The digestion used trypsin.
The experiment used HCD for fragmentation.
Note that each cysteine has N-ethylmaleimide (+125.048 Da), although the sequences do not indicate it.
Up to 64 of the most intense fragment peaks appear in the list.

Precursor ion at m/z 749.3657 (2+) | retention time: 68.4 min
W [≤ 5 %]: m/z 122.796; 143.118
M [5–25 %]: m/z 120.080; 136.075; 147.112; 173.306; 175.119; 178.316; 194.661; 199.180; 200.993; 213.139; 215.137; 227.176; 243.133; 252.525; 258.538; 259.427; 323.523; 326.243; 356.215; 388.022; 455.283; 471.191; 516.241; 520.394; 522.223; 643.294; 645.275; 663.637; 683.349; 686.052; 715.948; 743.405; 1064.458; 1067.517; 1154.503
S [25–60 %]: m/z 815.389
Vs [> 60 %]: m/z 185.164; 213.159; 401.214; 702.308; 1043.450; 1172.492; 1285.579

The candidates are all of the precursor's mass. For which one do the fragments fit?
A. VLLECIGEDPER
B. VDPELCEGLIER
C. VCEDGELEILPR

Candidate A. Matches among the b and y ions: 15 for A, 1 for B and 1 for C.

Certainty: firm, 99%
Ions assigned: 175.119 y1, 401.214 y3, 516.241 y4, 645.275 y5, 702.308 y6, 815.389 y7, 1043.450 y8, 522.223 y8 2+, 1172.492 y9, 1285.579 y10, 643.294 y10 2+, 213.159 b2, 326.243 b3, 455.283 b4, 683.349 b5, 185.164 a2, 199.180 int. LL-CO, 215.137 int. LE-CO, 227.176 int. LL, 243.133 int. LE, 356.215 int. LLE, 471.191 int. LEC